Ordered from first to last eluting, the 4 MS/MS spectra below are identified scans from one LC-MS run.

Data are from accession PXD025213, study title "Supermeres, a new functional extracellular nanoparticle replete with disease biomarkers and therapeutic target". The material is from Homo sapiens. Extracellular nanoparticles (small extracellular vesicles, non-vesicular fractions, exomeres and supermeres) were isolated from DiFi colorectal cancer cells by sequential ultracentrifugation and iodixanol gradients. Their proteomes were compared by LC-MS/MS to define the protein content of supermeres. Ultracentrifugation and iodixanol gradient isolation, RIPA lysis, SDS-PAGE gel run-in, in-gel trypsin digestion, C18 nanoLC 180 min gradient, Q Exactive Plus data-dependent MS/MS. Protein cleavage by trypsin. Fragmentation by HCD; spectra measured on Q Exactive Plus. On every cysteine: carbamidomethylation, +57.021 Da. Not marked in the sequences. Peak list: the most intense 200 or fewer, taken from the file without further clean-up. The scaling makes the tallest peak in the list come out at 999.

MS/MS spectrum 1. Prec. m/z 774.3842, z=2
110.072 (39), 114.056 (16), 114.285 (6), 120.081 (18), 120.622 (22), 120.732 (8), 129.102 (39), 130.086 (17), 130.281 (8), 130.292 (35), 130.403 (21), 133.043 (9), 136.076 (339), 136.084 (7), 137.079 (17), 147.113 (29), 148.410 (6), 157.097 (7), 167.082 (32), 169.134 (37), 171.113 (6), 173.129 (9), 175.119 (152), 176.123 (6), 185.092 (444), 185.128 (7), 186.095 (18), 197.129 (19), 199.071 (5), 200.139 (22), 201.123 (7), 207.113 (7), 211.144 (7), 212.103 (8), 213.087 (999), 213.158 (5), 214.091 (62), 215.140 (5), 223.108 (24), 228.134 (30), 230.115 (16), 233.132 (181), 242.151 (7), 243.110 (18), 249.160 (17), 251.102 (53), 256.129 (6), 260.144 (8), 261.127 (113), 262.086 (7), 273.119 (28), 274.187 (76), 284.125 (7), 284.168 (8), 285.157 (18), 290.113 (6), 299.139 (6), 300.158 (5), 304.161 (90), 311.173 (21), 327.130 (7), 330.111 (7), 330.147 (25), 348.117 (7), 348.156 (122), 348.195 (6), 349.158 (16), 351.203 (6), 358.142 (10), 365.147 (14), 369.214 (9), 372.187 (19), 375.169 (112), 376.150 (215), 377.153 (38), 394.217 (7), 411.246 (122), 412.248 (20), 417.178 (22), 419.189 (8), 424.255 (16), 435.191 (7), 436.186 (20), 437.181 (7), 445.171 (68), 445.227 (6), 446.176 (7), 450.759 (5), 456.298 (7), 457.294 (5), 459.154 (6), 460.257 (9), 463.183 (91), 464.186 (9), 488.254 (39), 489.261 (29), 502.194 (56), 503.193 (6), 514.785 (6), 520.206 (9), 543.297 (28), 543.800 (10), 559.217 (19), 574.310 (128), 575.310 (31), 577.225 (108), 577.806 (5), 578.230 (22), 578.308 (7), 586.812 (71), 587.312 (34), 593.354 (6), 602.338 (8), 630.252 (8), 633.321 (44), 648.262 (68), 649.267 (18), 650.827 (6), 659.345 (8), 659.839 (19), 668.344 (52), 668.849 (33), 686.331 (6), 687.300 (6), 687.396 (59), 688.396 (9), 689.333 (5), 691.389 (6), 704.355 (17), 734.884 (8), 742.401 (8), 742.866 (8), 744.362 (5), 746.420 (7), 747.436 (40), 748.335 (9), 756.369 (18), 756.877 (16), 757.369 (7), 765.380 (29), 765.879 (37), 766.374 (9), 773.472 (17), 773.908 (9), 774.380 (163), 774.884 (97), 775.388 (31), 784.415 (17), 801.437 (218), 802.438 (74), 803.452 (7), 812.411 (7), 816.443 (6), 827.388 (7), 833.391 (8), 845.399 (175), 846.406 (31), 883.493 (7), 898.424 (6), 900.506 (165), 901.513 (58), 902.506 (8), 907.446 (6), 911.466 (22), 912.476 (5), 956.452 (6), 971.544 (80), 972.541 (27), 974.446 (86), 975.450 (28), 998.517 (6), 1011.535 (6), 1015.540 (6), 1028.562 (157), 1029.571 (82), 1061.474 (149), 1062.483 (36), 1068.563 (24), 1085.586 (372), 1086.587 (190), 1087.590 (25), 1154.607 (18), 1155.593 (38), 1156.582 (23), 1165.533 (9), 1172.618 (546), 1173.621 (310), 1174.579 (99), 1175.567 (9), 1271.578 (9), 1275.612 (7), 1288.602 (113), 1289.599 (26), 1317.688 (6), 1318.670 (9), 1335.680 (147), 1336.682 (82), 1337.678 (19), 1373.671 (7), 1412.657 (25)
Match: [Delta:H(2)C(2)]-DAYSGGAVNLYHVR
Chance of being right: 0.90
Could also be: nothing close
Explained peaks: 110.07 (imm(H)), 114.06 (a1), 136.08 (imm(Y)), 137.08 (imm(Y) 13C), 171.11 (int AV), 175.12 (y1), 176.12 (y1 13C), 185.09 (a2), 186.10 (a2 13C), 200.14 (int NL-28), 213.09 (b2), 214.09 (b2 13C), 223.11 (int YS-28), 228.13 (int NL), 251.10 (int YS), 273.12 (int SGGA), 274.19 (y2), 285.16 (int AVN), 348.16 (a3), 349.16 (a3 13C), 358.14 (b3-18), 365.15 (int YSGG), 376.15 (b3), 377.15 (b3 13C), 394.22 (y3-17), 411.25 (y3), 412.25 (y3 13C), 435.19 (a4), 445.17 (b4-18), 446.18 (b4-18 13C), 450.76 (y7^2), 463.18 (b4), 464.19 (b4 13C), 502.19 (b5-18), 503.19 (b5-18 13C), 514.79 (y9^2), 520.21 (b5), 543.30 (y10^2), 543.80 (y10^2 13C), 559.22 (b6-18), 574.31 (y4), 575.31 (y4 13C), 577.23 (b6), 577.81 (y11-18^2), 578.23 (b6 13C), 578.31 (y11-18^2 13C), 586.81 (y11^2), 587.31 (y11^2 13C), 630.25 (b7-18), 648.26 (b7), 649.27 (b7 13C), 659.35 (y12-18^2), 668.34 (y12^2), 668.85 (y12^2 13C), 687.40 (y5), 688.40 (y5 13C), 765.38 (precursor-18^2), 765.88 (precursor-18^2 13C), 766.37 (precursor-18^2 13C2), 774.38 (precursor^2), 774.88 (precursor^2 13C), 775.39 (precursor^2 13C2), 784.42 (y6-17), 801.44 (y6), 802.44 (y6 13C), 900.51 (y7), 901.51 (y7 13C), 956.45 (b10-18), 971.54 (y8), 972.54 (y8 13C), 1011.54 (y9-17), 1028.56 (y9), 1029.57 (y9 13C), 1068.56 (y10-17), 1085.59 (y10), 1086.59 (y10 13C), 1087.59 (y10 13C2), 1154.61 (y11-18), 1155.59 (y11-17), 1172.62 (y11), 1173.62 (y11 13C), 1335.68 (y12), 1336.68 (y12 13C), 1337.68 (y12 13C2)

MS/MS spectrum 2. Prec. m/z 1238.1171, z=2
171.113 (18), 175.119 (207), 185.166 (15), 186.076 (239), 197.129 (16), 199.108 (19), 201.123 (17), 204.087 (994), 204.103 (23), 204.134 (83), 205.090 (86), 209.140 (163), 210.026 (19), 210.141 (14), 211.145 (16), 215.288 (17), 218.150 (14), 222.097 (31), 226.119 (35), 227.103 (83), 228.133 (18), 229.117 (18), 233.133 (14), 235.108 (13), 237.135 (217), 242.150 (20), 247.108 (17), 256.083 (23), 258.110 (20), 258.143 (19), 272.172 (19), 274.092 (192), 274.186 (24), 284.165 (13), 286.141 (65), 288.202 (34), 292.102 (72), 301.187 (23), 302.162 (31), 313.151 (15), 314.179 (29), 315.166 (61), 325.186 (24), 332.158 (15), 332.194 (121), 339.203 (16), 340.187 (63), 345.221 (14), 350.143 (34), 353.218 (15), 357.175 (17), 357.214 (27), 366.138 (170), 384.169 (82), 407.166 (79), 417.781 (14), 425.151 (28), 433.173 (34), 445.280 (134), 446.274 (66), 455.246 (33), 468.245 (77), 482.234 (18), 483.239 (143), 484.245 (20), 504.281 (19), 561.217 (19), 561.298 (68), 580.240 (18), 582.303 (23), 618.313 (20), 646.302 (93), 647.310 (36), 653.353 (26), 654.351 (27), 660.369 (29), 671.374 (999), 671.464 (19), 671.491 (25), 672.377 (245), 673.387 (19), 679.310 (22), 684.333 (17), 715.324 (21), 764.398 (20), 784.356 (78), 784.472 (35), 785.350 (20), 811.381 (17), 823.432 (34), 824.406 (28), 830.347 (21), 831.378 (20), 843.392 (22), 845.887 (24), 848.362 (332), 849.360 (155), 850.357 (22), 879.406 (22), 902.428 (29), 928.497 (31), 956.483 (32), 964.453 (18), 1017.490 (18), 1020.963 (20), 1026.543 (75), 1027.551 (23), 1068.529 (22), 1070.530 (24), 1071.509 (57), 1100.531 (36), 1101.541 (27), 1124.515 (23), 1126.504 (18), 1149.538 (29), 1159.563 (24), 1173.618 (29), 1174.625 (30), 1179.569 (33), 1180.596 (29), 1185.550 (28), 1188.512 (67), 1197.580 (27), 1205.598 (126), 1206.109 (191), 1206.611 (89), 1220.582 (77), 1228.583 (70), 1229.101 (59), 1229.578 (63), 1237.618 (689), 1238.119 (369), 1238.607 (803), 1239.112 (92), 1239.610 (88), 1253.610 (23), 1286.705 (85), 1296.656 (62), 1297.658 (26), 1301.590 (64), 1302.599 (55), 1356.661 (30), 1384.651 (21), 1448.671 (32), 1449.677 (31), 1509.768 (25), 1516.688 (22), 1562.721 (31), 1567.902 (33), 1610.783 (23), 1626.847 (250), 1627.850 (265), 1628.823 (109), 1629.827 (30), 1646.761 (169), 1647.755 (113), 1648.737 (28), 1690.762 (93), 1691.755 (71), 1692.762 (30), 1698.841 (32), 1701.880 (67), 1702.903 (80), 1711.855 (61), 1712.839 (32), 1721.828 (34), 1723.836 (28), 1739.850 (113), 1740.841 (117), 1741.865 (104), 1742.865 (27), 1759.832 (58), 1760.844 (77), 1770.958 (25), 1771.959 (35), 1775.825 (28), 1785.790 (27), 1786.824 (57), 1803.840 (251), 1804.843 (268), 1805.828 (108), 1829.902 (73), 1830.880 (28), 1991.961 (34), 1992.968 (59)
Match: HVM[Oxidation]VYSDPQDLFNQIPELQGK at M+1
Chance of being right: 0.99
Could also be: nothing close
Explained peaks: 199.11 (int PE-28), 201.12 (int DL-28), 204.13 (y2), 209.14 (a2), 211.15 (int IP), 226.12 (int PQ), 227.10 (int PE), 229.12 (int DL), 237.14 (b2), 242.15 (int QI), 315.17 (y3-17), 332.19 (y3), 339.20 (int QIP), 340.19 (int IPE), 357.18 (int QDL), 384.17 (b3), 445.28 (y4), 455.25 (a4), 468.25 (int QIPE), 483.24 (b4), 484.25 (b4 13C), 582.30 (b5-64), 618.31 (a5), 646.30 (b5), 647.31 (b5 13C), 653.35 (y6-18), 654.35 (y6-17), 671.37 (y6), 672.38 (y6 13C), 715.32 (b6-18), 784.47 (y7), 830.35 (b7-18), 845.89 (b14^2), 848.36 (b7), 849.36 (b7 13C), 850.36 (b7 13C2), 902.43 (b15^2), 1026.54 (y9), 1027.55 (y9 13C), 1173.62 (y10), 1174.63 (y10 13C), 1188.51 (b10), 1228.58 (precursor-18^2), 1229.10 (precursor-17^2), 1286.71 (y11), 1301.59 (b11), 1302.60 (b11 13C), 1384.65 (b12-64), 1448.67 (b12), 1449.68 (b12 13C), 1562.72 (b13), 1626.85 (y14), 1627.85 (y14 13C), 1690.76 (b14), 1691.76 (b14 13C), 1692.76 (b14 13C2), 1723.84 (y15-18), 1739.85 (b15-64), 1740.84 (b15-64 13C), 1741.87 (y15), 1742.87 (y15 13C), 1786.82 (b15-17), 1803.84 (b15), 1804.84 (b15 13C), 1991.96 (y17), 1992.97 (y17 13C)

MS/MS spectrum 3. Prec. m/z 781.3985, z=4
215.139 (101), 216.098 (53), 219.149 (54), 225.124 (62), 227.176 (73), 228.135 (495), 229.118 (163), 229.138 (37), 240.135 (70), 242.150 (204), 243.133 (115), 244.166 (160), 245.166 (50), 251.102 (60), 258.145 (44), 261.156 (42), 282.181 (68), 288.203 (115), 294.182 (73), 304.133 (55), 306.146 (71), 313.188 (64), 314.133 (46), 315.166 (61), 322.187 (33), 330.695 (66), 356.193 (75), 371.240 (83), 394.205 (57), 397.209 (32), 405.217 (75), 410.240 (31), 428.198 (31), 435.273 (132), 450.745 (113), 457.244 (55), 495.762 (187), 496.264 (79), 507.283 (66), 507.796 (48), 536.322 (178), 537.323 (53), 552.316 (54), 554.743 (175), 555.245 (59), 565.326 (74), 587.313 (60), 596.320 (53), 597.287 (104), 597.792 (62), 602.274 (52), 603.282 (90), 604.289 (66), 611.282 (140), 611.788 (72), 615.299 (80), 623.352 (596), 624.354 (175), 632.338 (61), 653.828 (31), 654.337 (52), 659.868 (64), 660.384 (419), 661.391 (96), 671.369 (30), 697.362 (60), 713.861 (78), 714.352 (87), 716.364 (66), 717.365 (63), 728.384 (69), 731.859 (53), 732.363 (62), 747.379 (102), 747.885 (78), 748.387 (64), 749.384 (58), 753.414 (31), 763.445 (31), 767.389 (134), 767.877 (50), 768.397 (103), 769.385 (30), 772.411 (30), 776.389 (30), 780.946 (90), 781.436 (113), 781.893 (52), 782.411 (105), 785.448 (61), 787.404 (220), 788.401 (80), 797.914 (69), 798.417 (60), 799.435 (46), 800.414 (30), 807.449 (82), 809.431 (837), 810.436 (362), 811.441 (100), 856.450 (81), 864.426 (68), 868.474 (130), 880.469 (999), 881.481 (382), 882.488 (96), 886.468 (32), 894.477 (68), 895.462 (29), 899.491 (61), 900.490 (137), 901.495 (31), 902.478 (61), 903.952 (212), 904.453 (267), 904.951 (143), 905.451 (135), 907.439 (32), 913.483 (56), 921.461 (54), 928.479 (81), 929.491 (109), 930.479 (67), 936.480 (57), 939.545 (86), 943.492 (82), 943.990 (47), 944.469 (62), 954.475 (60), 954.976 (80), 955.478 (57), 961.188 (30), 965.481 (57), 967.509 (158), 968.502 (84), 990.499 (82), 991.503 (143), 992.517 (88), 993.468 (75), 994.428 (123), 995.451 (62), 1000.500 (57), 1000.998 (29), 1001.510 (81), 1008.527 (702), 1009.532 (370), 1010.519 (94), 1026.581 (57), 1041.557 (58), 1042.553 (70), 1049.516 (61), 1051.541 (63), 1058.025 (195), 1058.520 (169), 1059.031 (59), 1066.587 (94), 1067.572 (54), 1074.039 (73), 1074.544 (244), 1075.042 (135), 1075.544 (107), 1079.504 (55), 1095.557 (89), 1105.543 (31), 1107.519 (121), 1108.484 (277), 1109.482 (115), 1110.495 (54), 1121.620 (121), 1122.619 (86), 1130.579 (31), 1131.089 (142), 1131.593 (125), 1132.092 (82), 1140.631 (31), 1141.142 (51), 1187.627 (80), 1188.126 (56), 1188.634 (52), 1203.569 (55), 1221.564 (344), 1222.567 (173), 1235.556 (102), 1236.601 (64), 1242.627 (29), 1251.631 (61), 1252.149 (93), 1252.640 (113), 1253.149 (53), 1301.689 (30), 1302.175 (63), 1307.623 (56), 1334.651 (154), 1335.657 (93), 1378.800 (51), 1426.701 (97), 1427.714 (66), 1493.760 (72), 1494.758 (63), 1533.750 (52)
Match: M[Oxidation]GVEAVIALLEATPDTPACVVSLNGNHAVR at M+2
Chance of being right: 0.90
Could also be: nothing close
Explained peaks: 240.14 (b3-64), 304.13 (b3), 356.19 (y10^3), 596.32 (y5), 603.28 (b6), 604.29 (b6 13C), 654.34 (y12-18^2), 716.36 (b7), 717.37 (b7 13C), 747.38 (y14^2), 747.89 (y14^2 13C), 748.39 (y14^2 13C2), 767.39 (y7), 768.40 (y7 13C), 769.39 (b8-18), 776.39 (precursor-18^4), 787.40 (b8), 788.40 (b8 13C), 797.91 (y15^2), 798.42 (y15^2 13C), 880.47 (y8), 900.49 (b9), 901.50 (b9 13C), 903.95 (y17^2), 904.45 (y17^2 13C), 904.95 (y17^2 13C2), 905.45 (y17^2 13C3), 954.48 (y18^2), 954.98 (y18^2 13C), 955.48 (y18^2 13C2), 967.51 (y9), 1066.59 (y10), 1493.76 (y14), 1494.76 (y14 13C)

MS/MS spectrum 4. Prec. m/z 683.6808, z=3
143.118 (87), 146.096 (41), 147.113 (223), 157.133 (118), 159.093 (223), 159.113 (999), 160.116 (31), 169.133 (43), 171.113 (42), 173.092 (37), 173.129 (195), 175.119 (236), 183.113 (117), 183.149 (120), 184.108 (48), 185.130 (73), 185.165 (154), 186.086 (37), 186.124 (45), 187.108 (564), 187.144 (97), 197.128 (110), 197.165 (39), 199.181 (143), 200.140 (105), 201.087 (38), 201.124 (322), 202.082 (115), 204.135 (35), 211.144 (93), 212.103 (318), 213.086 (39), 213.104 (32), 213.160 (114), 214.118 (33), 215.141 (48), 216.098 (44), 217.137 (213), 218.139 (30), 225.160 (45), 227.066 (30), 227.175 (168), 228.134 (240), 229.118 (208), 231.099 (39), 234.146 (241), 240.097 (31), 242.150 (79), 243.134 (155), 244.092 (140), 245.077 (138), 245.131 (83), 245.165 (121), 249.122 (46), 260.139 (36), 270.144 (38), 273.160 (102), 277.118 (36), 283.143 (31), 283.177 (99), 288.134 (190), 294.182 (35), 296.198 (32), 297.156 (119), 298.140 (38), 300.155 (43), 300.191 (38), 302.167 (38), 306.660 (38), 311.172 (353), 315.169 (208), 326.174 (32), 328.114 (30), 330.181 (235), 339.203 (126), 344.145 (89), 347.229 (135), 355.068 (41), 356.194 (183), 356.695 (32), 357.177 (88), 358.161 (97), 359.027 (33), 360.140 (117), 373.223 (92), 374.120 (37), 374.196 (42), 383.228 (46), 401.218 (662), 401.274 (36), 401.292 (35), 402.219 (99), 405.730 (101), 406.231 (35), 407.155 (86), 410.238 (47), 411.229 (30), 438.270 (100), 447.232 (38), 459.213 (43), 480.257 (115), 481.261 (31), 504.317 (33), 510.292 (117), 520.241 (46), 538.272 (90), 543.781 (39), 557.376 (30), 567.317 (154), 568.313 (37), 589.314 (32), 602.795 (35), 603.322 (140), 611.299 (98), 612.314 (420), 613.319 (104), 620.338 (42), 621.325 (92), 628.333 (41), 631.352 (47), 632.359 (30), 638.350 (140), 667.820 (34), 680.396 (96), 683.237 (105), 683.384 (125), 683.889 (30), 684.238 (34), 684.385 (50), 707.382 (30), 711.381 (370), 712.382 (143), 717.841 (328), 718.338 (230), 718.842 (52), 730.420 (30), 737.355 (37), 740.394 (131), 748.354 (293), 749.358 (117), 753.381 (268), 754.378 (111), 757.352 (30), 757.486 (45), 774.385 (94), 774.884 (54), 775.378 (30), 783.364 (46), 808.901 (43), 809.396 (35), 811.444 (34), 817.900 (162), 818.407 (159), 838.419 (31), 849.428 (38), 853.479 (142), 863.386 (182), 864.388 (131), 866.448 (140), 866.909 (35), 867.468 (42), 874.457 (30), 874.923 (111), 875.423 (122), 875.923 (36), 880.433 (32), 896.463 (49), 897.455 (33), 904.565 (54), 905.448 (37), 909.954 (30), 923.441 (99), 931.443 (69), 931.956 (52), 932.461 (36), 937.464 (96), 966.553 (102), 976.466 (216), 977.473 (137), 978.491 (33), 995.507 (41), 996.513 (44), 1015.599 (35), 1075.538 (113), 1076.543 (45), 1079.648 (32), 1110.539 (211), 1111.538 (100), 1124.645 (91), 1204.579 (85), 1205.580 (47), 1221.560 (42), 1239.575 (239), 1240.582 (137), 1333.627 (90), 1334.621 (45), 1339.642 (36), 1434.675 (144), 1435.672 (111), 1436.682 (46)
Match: [Delta:H(2)C(2)]-VFGAPNVVEDEIDQYLSK
Chance of being right: 0.90
Could also be: nothing close
Explained peaks: 147.11 (y1), 234.15 (y2), 245.17 (a2), 273.16 (b2), 311.17 (int PNV), 330.18 (b3), 344.15 (int VED), 347.23 (y3), 357.18 (int IDQ), 358.16 (int DEI), 373.22 (a4), 374.12 (int EDE), 401.22 (b4), 402.22 (b4 13C), 407.16 (int DQY), 410.24 (int PNVV), 480.26 (b5-18), 481.26 (b5-18 13C), 510.29 (y4), 520.24 (int IDQY), 612.31 (b6), 613.32 (b6 13C), 620.34 (y5-18), 621.33 (y5-17), 638.35 (y5), 683.38 (a7), 684.39 (a7 13C), 711.38 (b7), 712.38 (b7 13C), 753.38 (y6), 754.38 (y6 13C), 849.43 (y7-17), 995.51 (y8), 996.51 (y8 13C), 1110.54 (y9), 1111.54 (y9 13C), 1221.56 (y10-18), 1239.58 (y10), 1240.58 (y10 13C)